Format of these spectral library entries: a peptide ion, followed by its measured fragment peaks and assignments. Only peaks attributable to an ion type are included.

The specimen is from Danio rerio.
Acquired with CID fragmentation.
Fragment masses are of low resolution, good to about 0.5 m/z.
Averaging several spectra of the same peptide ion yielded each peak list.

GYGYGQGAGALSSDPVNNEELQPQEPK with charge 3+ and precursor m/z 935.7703
355.20	16	y3-18
598.40	100	y5
599.40	38	y5 isotope
663.40	6	y11^2
709.40	8	y6-17
726.40	11	y6
727.60	4	y6 isotope
752.40	4	y13-18^2
761.40	12	y13^2
811.40	4	b9
818.80	10	y14^2
862.40	9	y15^2
906.40	24	y16^2
919.40	8	b19^2
962.80	11	y17^2
968.40	5	y8
975.00	4	b20-18^2
977.40	15	b11-18
978.40	11	b11-18 isotope
995.40	21	b11
996.40	9	b11 isotope
1026.60	8	y19^2
1040.40	11	b21^2
1082.60	11	b12
1091.00	9	y21^2
1095.80	11	b22-18^2
1104.40	27	b22^2
1183.40	8	y23^2
1217.00	5	b24^2
1281.60	19	b25^2
1284.60	15	b14
1285.40	11	b14 isotope
1480.60	7	b16
1481.60	7	b16 isotope
Chance of being right: 99%

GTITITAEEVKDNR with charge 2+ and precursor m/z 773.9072
272.20	24	b3
289.20	91	y2
532.40	16	y4
631.40	31	y5
638.40	45	y11^2
640.40	17	b7-18
743.40	13	y6-17
760.40	43	y6
765.40	44	parent-18^2
889.40	39	y7
890.60	20	y7 isotope
960.40	45	y8
961.60	29	y8 isotope
1015.60	16	b10
1061.60	100	y9
1062.60	46	y9 isotope
1258.80	99	b12
1275.80	18	y11
Chance of being right: 99%